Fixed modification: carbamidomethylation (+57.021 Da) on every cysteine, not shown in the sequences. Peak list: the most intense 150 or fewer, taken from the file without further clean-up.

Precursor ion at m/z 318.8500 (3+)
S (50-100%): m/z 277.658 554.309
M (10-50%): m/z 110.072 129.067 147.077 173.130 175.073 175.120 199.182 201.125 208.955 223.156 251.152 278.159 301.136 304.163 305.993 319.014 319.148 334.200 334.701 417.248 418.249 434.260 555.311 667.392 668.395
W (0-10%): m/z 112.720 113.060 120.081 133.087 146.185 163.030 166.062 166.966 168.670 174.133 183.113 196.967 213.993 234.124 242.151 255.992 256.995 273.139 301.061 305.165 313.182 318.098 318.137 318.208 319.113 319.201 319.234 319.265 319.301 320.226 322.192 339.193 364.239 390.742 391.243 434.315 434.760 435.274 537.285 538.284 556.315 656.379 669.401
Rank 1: SSIIHIER
Probability: 90%
Mods: none; Chemical formula: C41H71N13O13; Calculated mass: 953.5294 Da; Error: -1.3 ppm; Explained intensity: 74%; Bonds covered: 7 of 7; Observed mass: 953.528 Da
Annotation: 110.072 -> Imm-H, 147.077 -> a2, 173.130 -> internal SI-CO, 174.133 -> internal SI-CO M+1, 175.073 -> b2, 175.120 -> y1, 183.113 -> internal SI-H2O, 201.125 -> internal SI, 223.156 -> internal IH-CO, 251.152 -> internal IH, 277.658 -> y4++, 278.159 -> y4++ M+1, 304.163 -> y2, 305.165 -> y2 M+1, 334.200 -> y5++, 334.701 -> y5++ M+1, 364.239 -> internal IIH, 390.742 -> y6++, 391.243 -> y6++ M+1, 417.248 -> y3, 418.249 -> y3 M+1, 434.260 -> y7++, 434.760 -> y7++ M+1, 537.285 -> y4-NH3, 554.309 -> y4, 555.311 -> y4 M+1, 556.315 -> y4 M+2, 667.392 -> y5, 668.395 -> y5 M+1, 669.401 -> y5 M+2

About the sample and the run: The specimen is from Homo sapiens. Protease for the digest: trypsin. The data were collected using HCD fragmentation.